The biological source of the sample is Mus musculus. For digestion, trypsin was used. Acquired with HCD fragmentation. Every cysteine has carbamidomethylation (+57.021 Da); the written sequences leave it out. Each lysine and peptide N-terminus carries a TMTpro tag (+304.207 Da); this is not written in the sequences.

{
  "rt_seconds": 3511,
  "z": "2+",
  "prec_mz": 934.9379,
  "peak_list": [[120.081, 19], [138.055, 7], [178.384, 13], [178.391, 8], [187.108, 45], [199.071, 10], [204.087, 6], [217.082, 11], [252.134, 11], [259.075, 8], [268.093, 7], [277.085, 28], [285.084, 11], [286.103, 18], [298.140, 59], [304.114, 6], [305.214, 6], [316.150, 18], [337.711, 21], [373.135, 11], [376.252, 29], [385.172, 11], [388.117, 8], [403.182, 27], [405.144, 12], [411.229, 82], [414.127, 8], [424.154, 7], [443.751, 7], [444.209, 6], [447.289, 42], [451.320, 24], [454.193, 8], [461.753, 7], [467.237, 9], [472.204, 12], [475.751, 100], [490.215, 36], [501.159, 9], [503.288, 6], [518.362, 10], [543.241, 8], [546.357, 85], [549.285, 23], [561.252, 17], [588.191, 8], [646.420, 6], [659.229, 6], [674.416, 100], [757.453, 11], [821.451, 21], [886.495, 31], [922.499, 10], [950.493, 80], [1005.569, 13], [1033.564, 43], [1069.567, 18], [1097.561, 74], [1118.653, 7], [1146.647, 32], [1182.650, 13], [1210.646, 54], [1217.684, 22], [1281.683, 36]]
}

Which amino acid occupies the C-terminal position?
It is valine (V).

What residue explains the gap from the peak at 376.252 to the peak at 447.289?
For a gap of 71.037, the match is alanine (A), with residue mass 71.037.

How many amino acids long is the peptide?
14 amino acid residues.

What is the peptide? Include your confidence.
AAVQM[+15.9949]EFLASSES[+79.9663]V (confidence 95%)

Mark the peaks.
120.081	immonium F
187.108	y2-H3PO4
199.071	int SE-H2O
217.082	int SE
259.075	int M[+15.9949]E-H2O
277.085	int M[+15.9949]E
285.084	y2
286.103	int SSE-H2O
304.114	int SSE
305.214	tag ion
316.150	y3-H3PO4
376.252	b1
403.182	y4-H3PO4
405.144	int QM[+15.9949]E
414.127	y3
424.154	int M[+15.9949]EF
447.289	b2
490.215	y5-H3PO4
501.159	y4
518.362	a3
546.357	b3
561.252	y6-H3PO4
588.191	y5
646.420	a4
659.229	y6
674.416	b4
757.453	b5-CH4SO
821.451	b5
886.495	b6-CH4SO
922.499	a6
950.493	b6
1033.564	b7-CH4SO
1069.567	a7
1097.561	b7
1146.647	b8-CH4SO
1182.650	a8
1210.646	b8
1217.684	b9-CH4SO
1281.683	b9

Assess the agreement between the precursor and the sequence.
By calculation the m/z is 934.9372, which means an error of +0.7 ppm.

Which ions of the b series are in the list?
b1, b2, b3, b4, b5, b6, b7, b8 and b9.

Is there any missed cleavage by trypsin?
None.